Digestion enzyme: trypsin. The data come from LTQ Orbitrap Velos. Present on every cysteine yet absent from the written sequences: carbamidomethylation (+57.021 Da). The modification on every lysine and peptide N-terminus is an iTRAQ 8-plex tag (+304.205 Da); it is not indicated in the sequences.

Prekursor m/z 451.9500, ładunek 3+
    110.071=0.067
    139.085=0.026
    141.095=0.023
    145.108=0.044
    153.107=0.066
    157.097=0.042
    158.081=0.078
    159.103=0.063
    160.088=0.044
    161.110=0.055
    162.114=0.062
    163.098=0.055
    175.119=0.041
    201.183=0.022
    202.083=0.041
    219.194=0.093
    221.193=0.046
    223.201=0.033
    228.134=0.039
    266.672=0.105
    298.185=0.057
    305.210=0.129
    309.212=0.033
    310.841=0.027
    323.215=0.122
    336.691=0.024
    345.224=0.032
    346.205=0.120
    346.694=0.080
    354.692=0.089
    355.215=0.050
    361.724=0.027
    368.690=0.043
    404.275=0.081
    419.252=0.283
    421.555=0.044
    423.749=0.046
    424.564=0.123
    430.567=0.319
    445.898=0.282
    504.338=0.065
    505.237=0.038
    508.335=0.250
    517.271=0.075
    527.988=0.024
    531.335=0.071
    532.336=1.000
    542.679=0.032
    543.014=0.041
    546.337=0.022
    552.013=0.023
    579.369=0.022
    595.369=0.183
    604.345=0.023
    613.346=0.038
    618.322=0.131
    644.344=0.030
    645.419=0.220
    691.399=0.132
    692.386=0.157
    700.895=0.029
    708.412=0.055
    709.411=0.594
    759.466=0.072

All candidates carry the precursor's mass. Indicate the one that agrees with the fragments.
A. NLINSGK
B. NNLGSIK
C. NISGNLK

Choice A (NLINSGK).

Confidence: almost certain, 98%
What each peak is: 532.336 (b2), 709.411 (y4), 419.252 (b1), 508.335 (y2), 645.419 (b3), 595.369 (y3), 692.386 (y4-17), 691.399 (y4-18), 305.210 (cleaved tag), 346.205 (y4-18(2+)), 346.694 (y4-17(2+)), 759.466 (b4), 504.338 (a2), 298.185 (y3(2+)), 202.083 (int. NS), 228.134 (int. IN)